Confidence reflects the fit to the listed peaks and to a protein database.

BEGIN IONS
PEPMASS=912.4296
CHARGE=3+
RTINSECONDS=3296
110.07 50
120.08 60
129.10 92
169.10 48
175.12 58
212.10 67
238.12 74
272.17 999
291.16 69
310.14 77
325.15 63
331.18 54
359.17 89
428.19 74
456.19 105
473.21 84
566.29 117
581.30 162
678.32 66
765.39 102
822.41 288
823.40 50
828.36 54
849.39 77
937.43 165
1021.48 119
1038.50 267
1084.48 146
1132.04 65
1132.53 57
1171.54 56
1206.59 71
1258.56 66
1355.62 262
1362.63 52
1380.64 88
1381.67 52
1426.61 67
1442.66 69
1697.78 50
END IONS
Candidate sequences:
  GGPFNPGSGGPLPASSPSSFDGPSPPDPR (0.99)
Mods: none; Molecular formula: C120H175N33O41; Mass error: +1.7 ppm; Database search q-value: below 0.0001; Protein: SH3 and multiple ankyrin repeat domains protein 1 (Shank1, D3YZU1); Precursor neutral mass: 2734.267 Da
Fragment matches: 120.08 is immonium F, 169.10 is internal PA, 175.12 is y1, 212.10 is b3, 272.17 is y2, 291.16 is y5²⁺, 310.14 is internal PPD, 331.18 is a4, 359.17 is b4, 456.19 is b5-NH3, 473.21 is b5, 581.30 is y5, 678.32 is y13²⁺, 765.39 is y7, 822.41 is y8, 828.36 is b10, 849.39 is y17²⁺, 937.43 is y9, 1021.48 is b12-NH3, 1038.50 is b12, 1132.04 is y24²⁺, 1171.54 is y11, 1206.59 is b14, 1258.56 is y12, 1355.62 is y13, 1362.63 is b16-H2O, 1380.64 is b16, 1442.66 is y14, 1697.78 is y17

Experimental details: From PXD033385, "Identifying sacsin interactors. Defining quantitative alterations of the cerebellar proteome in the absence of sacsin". Organisms in this study: Homo sapiens and Mus musculus. Conditions of this sample: strain: C57BL/6; material: cerebellum; genotype: wild type; extract: whole tissue lysate (8 M urea); method: Orbitrap Exploris 480. The proteins underwent trypsin digestion. Precursor fragmentation: HCD.